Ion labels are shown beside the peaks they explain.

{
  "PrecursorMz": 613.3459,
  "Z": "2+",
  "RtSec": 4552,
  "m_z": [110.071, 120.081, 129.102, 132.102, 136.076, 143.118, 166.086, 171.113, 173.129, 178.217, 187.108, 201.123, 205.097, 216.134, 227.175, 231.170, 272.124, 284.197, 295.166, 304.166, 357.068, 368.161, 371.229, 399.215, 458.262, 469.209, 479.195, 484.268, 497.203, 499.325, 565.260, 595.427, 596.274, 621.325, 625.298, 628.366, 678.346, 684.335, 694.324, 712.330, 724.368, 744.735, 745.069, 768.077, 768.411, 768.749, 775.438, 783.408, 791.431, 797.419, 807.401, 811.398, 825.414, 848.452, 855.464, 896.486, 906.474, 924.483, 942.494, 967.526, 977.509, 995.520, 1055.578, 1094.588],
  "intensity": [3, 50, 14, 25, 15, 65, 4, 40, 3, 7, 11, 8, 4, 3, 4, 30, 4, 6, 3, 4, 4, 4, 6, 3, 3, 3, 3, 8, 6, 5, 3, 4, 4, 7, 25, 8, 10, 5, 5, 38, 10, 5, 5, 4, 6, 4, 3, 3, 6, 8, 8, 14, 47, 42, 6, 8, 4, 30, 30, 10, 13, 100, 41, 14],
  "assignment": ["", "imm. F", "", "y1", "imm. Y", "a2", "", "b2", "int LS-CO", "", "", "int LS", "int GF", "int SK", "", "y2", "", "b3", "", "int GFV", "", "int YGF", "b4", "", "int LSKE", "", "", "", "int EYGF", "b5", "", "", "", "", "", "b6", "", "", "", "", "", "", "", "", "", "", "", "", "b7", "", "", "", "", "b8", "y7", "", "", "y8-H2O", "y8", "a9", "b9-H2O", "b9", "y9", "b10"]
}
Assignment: AVLSKEYGFVL (prob. 0.99)
Error: +1.5 ppm
Intensity explained: 66%
Protein's organism: Homo sapiens
Residues whose order the peaks leave open: A1-V2

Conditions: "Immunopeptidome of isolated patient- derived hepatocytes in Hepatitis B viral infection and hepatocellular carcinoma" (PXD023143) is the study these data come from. The sample was sourced from Homo sapiens. The sample: extract: HLA-I bound peptides (immunoprecipitation). Prep note: protease digestion skipped. Spectra were recorded on Orbitrap Fusion Lumos using HCD fragmentation.